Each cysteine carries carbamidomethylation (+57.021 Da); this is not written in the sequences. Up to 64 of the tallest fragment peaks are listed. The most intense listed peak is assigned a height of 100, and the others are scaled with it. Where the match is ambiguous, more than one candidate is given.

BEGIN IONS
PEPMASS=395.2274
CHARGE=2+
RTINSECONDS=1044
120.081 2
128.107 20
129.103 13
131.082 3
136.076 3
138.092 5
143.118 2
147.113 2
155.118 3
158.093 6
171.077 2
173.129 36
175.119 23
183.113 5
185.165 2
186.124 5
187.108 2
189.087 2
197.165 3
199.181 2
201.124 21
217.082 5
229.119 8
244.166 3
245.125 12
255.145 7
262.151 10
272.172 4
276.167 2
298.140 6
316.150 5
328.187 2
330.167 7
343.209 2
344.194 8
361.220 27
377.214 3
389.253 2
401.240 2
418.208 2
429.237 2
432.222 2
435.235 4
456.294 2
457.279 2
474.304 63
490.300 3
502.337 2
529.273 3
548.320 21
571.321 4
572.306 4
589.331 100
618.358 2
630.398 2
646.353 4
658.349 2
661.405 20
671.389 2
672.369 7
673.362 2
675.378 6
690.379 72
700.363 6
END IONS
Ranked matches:
#1 VTDIVSR (confidence 0.99)
Modifications: none
Formula: C33H60N10O12
Share of listed intensity explained: 73%
Cleavages seen: 6 of 6
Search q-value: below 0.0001
Neutral mass: 788.440 Da
Order not fixed by the main ion series: none
Identified fragments:
y1+ 175.119
y2+ 262.151
y3+ 361.220
y4+ 474.304
y5+ 589.331
y6+ 690.379
b2+ 201.124
b3+ 316.150
b4+ 429.237
y1-NH3+ 158.093
y2-NH3+ 245.125
y3-H2O+ 343.209
y3-NH3+ 344.194
y4-H2O+ 456.294
y4-NH3+ 457.279
y5-H2O+ 571.321
y5-NH3+ 572.306
y6-H2O+ 672.369
b2-H2O+ 183.113
b3-H2O+ 298.140
a2+ 173.129
a4+ 401.240
int. VS 187.108
int. TD-CO 189.087
int. TD 217.082
int. DI 229.119
int. DIV 328.187
int. TDI 330.167

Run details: The origin of the sample is Moorella thermoacetica ATCC 39073. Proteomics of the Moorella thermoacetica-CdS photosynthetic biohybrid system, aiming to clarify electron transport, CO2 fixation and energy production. Experimental condition: strain: ATCC 39073. The sample was digested using trypsin. Note that the data were acquired on Orbitrap Fusion Lumos with HCD fragmentation.